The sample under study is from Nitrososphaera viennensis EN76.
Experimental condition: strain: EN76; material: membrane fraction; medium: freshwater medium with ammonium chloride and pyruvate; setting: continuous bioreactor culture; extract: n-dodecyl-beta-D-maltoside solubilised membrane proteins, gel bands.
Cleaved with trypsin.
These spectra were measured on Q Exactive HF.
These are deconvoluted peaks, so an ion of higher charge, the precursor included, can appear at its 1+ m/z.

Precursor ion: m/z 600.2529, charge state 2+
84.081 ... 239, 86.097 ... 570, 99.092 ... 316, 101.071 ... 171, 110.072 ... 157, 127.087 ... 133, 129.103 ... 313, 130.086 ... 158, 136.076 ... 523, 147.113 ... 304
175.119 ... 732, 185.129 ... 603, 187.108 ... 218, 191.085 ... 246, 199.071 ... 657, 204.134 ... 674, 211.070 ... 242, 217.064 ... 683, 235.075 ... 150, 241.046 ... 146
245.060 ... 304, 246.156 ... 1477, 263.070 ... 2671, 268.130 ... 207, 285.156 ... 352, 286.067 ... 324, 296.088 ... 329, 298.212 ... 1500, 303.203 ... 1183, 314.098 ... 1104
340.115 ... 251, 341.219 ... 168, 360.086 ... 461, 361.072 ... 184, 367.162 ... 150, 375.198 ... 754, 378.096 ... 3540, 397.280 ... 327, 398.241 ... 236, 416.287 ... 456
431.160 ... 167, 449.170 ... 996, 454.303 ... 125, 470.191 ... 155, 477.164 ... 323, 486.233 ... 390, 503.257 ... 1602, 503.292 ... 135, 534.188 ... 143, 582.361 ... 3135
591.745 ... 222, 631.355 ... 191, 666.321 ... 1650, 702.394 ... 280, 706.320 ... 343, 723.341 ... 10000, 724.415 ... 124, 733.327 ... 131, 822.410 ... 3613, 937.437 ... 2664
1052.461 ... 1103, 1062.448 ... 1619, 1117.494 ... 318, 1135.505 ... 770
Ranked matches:
- M[+15.9949]DDVGYQEAR	confident, 99%
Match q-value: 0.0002
Protein match: Elongation factor 1-alpha (ef1a, A0A060HQ54)
Neutral mass: 1198.491 Da
Stretches of unproven order: none
Labelled peaks:
y(1): 175.119
y(2): 246.156
y(3): 375.198
y(4): 503.257
y(5): 666.321
y(6): 723.341
y(7): 822.410
y(8): 937.437
y(9): 1052.461
b(2): 263.070
b(3): 378.096
b(4): 477.164
b(5): 534.188
y(4)-NH3: 486.233
y(6)-NH3: 706.320
b(2)-CH4SO: 199.071
b(2)-H2O: 245.060
b(3)-CH4SO: 314.098
b(3)-H2O: 360.086
b(5)-CH4SO: 470.191
a(2): 235.075
a(4): 449.170
p-NH3(2+): 591.745
imm Q: 101.071
imm Y: 136.076